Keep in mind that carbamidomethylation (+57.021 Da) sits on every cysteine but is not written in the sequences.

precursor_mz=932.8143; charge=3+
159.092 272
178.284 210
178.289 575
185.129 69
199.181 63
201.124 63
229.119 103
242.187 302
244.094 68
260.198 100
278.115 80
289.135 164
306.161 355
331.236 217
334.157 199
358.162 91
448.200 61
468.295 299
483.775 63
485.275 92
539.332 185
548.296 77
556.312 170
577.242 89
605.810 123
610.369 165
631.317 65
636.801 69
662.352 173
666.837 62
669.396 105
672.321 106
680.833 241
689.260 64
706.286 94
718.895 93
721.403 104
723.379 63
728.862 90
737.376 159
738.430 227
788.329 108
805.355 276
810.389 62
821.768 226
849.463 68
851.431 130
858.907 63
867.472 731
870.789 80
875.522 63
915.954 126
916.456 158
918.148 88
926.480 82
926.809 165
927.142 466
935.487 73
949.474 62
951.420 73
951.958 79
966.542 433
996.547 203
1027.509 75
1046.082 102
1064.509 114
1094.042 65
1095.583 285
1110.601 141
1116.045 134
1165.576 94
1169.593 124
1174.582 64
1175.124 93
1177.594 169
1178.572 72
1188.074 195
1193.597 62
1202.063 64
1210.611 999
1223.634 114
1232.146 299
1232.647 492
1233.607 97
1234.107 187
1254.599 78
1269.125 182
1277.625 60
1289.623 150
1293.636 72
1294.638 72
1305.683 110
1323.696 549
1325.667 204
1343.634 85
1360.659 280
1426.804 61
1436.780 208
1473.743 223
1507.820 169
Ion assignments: 260.20 is y2; 331.24 is y3; 468.30 is y4; 539.33 is y5; 610.37 is y6; 738.43 is y7; 867.47 is y8; 966.54 is y9; 483.78 is y9^2; 1095.58 is y10; 548.30 is y10^2; 1210.61 is y11; 605.81 is y11^2; 1323.70 is y12; 662.35 is y12^2; 1436.78 is y13; 718.90 is y13^2; 1507.82 is y14; 996.55 is y18^2; 1046.08 is y19^2; 1110.60 is y20^2; 1175.12 is y21^2; 1232.15 is y22^2; 821.77 is y22^3; 1305.68 is y23^2; 870.79 is y23^3; 334.16 is b2; 448.20 is b3; 577.24 is b4; 706.29 is b5; 805.36 is b6; 1289.62 is b10; 1360.66 is b11; 680.83 is b11^2; 1473.74 is b12; 737.38 is b12^2; 851.43 is b14^2; 915.95 is b15^2; 1094.04 is b18^2; 1233.61 is b21^2; 1269.13 is b22^2; 1325.67 is b23^2; 242.19 is y2-18; 721.40 is y7-17; 849.46 is y8-18; 1223.63 is y22-17^2; 689.26 is b5-17; 788.33 is b6-17; 636.80 is b10-17^2; 1343.63 is b11-17; 672.32 is b11-17^2; 728.86 is b12-17^2; 306.16 is a2; 926.81 is precursor-18^3; 927.14 is precursor-17^3; 185.13 is internal LA; 201.12 is internal EV-28; 229.12 is internal EV; 244.09 is internal NE; 358.16 is internal EEV; 485.28 is internal KENL; 159.09 is imm(W); 916.46 is b15^2 13C; 1232.65 is y22^2 13C; 1234.11 is b21^2 13C
Leading candidate: WFNEEVKENLALLDEVEQAAHALK
Conf.: 99%
Competing matches: none
Elemental formula: C126H194N32O40; Precursor error: +2.9 ppm; Residues the ladder does not order: K7-L10

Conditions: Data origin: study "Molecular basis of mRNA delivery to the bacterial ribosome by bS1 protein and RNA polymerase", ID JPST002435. This one is from Escherichia coli. Sample conditions: fraction: peptide SEC fraction 7. Proteins were cut into peptides with trypsin. Which instrument and fragmentation? Orbitrap Fusion Lumos and HCD.